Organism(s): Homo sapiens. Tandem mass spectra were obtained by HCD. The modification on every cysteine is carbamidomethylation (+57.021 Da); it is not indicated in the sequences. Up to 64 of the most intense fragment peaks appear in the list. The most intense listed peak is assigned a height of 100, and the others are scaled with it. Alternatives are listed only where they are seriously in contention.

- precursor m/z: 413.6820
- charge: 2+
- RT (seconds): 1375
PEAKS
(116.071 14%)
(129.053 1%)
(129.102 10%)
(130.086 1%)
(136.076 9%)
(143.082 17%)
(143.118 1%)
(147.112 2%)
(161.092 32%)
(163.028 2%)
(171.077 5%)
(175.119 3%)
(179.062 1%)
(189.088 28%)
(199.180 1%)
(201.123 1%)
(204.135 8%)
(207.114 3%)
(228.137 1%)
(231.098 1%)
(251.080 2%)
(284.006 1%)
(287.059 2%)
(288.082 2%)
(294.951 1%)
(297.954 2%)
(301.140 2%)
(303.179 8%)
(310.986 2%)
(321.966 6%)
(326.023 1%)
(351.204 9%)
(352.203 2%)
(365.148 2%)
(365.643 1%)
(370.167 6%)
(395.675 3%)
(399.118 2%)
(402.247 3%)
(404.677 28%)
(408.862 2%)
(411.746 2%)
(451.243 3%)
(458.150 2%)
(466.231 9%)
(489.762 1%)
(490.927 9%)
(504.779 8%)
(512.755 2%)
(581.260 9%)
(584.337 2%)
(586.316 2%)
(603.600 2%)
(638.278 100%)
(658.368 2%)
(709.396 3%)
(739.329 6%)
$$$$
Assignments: y1+ +K at 147.11 | y2+ +G at 204.14 | y3+ +F at 351.20 | y4+ +D at 466.23 | y5+ +D at 581.26 | y6+ +G at 638.28 | y7+ +T at 739.33 | y7++ at 370.17 | b2+ +ST at 189.09 | y1-H2O+ at 129.10 | y1-NH3+ at 130.09 | b2-H2O+ at 171.08 | b5-H2O+ at 458.15 | a2+ at 161.09 | p-H2O++ at 404.68 | internal GDD at 288.08
What it could be:
1. STGDDFGK (0.99)
PTMs: none; Monoisotopic mass: 825.3505 Da; Error: -1.2 ppm; Matched intensity: 65%; Bonds covered: 7 of 7; Order not shown by the fragments: none